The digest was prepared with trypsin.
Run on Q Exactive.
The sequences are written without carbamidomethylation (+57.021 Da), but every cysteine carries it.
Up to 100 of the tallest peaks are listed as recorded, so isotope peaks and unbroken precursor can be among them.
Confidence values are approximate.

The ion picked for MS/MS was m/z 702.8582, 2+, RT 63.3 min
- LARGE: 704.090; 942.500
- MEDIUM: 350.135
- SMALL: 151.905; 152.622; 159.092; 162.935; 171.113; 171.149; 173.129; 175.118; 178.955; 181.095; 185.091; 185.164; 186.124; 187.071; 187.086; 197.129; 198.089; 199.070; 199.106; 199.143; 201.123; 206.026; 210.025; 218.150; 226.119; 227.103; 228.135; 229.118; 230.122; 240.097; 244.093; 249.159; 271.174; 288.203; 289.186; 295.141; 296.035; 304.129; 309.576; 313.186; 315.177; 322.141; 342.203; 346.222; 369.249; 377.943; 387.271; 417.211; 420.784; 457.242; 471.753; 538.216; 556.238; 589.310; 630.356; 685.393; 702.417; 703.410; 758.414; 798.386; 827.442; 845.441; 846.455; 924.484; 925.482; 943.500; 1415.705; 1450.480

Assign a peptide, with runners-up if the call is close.
ADYIPSQQDVLR
Assignment confidence: 0.99

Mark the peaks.
y8+ (942.500), b3+ (350.135), y7+ (845.441), y1+ (175.118), y8+ 13C (943.500), y3+ (387.271), b2+ (187.071), y2+ (288.203), int(PSQQD) (556.238), y8-H2O+ (924.484), y5+ (630.356), y8++ (471.753), y7-H2O+ (827.442), y6+ (758.414), a3+ (322.141), int(QD) (244.093), y2-NH3+ (271.174), int(PS) (185.091)

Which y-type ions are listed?
y1, y2, y3, y5, y6, y7 and y8.

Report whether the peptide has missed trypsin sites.
Missed cleavages: none.

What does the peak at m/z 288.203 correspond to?
m/z: 288.203 | Ion: y2+ | Description: the last 2 residues (LR), charge 1+